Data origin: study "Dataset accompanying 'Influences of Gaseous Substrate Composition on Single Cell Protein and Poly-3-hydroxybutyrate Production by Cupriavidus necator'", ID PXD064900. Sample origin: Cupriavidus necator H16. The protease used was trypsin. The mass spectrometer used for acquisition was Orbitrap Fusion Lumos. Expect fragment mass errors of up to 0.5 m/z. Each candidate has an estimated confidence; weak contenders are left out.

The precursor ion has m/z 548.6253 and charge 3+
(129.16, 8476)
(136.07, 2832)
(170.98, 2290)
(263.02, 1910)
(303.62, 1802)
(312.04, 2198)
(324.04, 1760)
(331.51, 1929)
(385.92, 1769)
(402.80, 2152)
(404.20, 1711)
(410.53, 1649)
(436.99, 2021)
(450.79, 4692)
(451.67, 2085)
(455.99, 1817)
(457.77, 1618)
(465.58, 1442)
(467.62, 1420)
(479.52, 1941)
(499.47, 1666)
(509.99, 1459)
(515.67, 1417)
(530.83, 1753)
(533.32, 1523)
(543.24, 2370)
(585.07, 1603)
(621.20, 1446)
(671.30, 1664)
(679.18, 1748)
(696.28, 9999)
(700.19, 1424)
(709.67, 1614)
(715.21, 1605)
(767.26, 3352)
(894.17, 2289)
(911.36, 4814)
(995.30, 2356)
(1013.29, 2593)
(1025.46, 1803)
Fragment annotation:
ion	m/z
y2+ +HR	312.04
y6+	696.28
y8+ +SQ	911.36
y8++	455.99
b4+	533.32
b7++ +VTS	410.53
y6-NH3+	679.18
imm(Y)	136.07
Peptide: YKQLVTSQNGNVHR (probable)
Elemental formula: C70H114N24O22
Theoretical neutral mass: 1642.8540 Da
Precursor error: +0.1 ppm
Order not fixed by the main ion series: Y1-L4, V5-T6, N9-V12, H13-R14